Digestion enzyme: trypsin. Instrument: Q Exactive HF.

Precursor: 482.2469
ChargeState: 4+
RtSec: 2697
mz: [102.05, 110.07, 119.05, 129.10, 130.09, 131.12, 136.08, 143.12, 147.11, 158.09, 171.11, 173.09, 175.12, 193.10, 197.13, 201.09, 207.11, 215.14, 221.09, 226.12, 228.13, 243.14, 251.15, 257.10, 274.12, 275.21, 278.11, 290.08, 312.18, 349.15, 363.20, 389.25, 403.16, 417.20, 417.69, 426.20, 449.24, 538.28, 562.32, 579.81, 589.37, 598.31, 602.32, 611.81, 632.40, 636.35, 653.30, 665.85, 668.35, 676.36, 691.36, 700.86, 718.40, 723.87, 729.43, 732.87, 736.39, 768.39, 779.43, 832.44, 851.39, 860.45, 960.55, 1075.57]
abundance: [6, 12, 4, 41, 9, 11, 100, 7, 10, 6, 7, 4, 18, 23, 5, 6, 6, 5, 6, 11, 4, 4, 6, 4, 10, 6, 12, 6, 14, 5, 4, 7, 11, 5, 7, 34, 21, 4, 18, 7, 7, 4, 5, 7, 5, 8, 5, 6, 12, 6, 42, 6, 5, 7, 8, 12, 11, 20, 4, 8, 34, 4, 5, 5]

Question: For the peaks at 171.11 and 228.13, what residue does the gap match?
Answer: A difference of 57.02 is observed; it matches glycine (G), residue mass 57.02.

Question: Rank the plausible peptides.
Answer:
  IGGYAEIM[Oxidation]DKNESLNKK	99%

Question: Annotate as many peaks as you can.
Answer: {"102.05": "immonium E", "129.10": "y1-18", "130.09": "y1-17", "136.08": "immonium Y", "143.12": "a2", "147.11": "y1", "171.11": "b2", "197.13": "y5^3", "228.13": "b3", "275.21": "y2", "278.11": "internal GGY", "349.15": "internal GGYA", "389.25": "y3", "538.28": "y9^2", "579.81": "y10-64^2", "589.37": "y5", "611.81": "y10^2", "636.35": "y11-64^2", "668.35": "y11^2", "718.40": "y6", "723.87": "y12-18^2", "732.87": "y12^2", "736.39": "y13-64^2", "768.39": "y13^2", "832.44": "y7", "851.39": "b8", "960.55": "y8", "1075.57": "y9"}

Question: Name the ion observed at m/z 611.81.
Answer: Peak at m/z 611.81, assigned y10^2: the last 10 residues (MDKNESLNKK), charge 2+.

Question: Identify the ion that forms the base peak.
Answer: Identity of m/z 136.08: immonium Y - the immonium ion of tyrosine.

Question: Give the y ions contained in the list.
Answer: y1, y2, y3, y5, y6, y7, y8, y9, y10, y11, y12 and y13.

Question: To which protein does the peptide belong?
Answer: Threonine--tRNA ligase (thrS, A0AAI8QHB7), residues 531 to 547.